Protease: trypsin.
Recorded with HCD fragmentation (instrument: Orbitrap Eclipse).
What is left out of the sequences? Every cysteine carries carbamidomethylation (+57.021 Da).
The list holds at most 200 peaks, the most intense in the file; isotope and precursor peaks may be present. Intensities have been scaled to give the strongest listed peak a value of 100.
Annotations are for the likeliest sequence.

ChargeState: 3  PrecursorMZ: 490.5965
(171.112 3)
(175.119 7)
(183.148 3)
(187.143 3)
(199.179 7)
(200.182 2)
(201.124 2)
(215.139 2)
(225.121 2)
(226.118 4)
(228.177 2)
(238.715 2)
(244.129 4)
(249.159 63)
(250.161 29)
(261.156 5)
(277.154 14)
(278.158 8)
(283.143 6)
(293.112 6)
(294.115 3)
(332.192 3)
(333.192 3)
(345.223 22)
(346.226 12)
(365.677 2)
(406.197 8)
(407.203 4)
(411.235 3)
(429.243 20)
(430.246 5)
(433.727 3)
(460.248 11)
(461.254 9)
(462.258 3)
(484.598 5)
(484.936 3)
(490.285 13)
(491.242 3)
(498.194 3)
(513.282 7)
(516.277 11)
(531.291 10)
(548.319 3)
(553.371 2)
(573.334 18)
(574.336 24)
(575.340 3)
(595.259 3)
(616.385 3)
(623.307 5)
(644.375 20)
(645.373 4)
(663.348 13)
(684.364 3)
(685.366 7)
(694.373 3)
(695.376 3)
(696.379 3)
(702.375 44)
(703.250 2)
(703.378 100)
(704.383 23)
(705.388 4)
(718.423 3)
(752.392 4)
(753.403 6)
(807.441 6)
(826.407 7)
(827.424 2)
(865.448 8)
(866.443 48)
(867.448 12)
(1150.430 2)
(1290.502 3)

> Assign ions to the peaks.
ion	m/z
y2 +NK	261.16
y3 +A	332.19
y4 +P	429.24
y5 +S	516.28
y6 +F	663.35
y7 +Y	826.41
b3 +KGF	333.19
b5 +PT	531.29
b6 +I	644.38
b7 +Y	807.44
y2-NH3	244.13
y4-H2O	411.24
b5-H2O	513.28
a6	616.39
precursor-H2O+++	484.60
y4 13C	430.25
precursor-H2O+++ 13C	484.94
b6 13C	645.37

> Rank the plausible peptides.
KGFPTIYFSPANK (99%)

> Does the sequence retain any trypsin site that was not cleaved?
The sequence shows 1: after K1.

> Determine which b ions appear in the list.
b3, b5, b6 and b7.

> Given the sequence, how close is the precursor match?
The m/z calculates to 490.5978, so the error is -2.6 ppm.